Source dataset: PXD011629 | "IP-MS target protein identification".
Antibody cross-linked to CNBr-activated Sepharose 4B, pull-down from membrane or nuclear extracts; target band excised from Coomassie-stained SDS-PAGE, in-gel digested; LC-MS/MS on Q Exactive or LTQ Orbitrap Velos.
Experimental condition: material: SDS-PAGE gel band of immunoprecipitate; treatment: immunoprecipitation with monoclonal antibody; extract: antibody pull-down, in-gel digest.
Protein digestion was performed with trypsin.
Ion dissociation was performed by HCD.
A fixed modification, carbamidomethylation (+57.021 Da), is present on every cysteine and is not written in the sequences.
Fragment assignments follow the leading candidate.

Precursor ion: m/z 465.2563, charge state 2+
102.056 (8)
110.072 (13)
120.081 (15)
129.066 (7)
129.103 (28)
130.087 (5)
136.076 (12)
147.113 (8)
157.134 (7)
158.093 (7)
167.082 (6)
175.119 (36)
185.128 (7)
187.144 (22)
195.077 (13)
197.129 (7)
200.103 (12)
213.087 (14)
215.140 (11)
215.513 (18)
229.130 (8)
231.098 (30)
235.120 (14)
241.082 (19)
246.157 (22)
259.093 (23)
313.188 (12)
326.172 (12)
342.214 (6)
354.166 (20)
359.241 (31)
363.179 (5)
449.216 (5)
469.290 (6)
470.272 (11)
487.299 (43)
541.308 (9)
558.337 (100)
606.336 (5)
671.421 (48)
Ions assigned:
175.12 y1
246.16 y2
359.24 y3
487.30 y4
558.34 y5
671.42 y6
259.09 b2
158.09 y1-NH3
229.13 y2-NH3
342.21 y3-NH3
469.29 y4-H2O
470.27 y4-NH3
541.31 y5-NH3
241.08 b2-H2O
354.17 b3-H2O
102.06 a1
231.10 a2
157.13 int(IA-CO)
185.13 int(IA)
200.10 int(AQ)
313.19 int(IAQ)
Plausible peptides:
#1 EEIAQLAR (0.99)
Formula: C39H68N12O14 | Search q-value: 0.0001 | Source protein: Sigma non-opioid intracellular receptor 1 (SIGMAR1, Q99720) | Species: Homo sapiens | Order taken from the database: none